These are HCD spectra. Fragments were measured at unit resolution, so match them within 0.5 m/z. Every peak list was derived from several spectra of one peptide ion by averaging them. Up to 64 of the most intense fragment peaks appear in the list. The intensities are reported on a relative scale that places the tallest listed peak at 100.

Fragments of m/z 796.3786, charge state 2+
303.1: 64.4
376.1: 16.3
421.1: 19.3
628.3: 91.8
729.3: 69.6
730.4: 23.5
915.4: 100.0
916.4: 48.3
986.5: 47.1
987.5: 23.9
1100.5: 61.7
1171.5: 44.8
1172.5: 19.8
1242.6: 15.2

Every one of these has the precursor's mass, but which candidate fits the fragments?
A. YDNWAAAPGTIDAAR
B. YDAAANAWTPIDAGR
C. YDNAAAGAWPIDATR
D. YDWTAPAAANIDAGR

B.

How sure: 99%
Fragment matches: 303.1: y3 +AGR, 628.3: y6 +PID, 729.3: y7 +T, 915.4: y8 +W, 986.5: y9 +A, 1100.5: y10 +N, 1171.5: y11 +A, 1242.6: y12 +A, 421.1: b4, 730.4: y7 M+1, 916.4: y8 M+1, 987.5: y9 M+1, 1172.5: y11 M+1